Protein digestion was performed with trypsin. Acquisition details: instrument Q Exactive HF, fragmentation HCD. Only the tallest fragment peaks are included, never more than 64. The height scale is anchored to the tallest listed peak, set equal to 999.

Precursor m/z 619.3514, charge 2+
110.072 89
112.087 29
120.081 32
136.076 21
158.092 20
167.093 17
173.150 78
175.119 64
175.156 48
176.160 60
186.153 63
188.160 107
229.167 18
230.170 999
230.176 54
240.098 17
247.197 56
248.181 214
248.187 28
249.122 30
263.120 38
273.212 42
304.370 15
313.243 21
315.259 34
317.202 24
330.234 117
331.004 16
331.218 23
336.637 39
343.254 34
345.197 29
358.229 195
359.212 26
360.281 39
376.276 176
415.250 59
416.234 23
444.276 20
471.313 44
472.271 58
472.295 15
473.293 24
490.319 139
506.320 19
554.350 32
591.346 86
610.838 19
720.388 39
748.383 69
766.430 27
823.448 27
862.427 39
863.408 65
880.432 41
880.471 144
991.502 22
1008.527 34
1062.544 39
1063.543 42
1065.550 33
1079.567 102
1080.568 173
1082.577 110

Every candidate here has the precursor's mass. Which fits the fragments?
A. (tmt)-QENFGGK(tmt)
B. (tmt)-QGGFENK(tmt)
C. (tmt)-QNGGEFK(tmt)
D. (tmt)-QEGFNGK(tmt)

Candidate B: (tmt)-QGGFENK(tmt).

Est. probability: 98%
Annotation: [(120.081, "imm. F"), (230.170, "intact tag"), (330.234, "a1"), (358.229, "b1"), (376.276, "y1"), (415.250, "b2"), (444.276, "a3"), (472.271, "b3"), (473.293, "y2-NH3"), (490.319, "y2"), (610.838, "p-NH3^2"), (720.388, "a5"), (748.383, "b5"), (766.430, "y4"), (823.448, "y5"), (862.427, "b6"), (880.471, "y6")]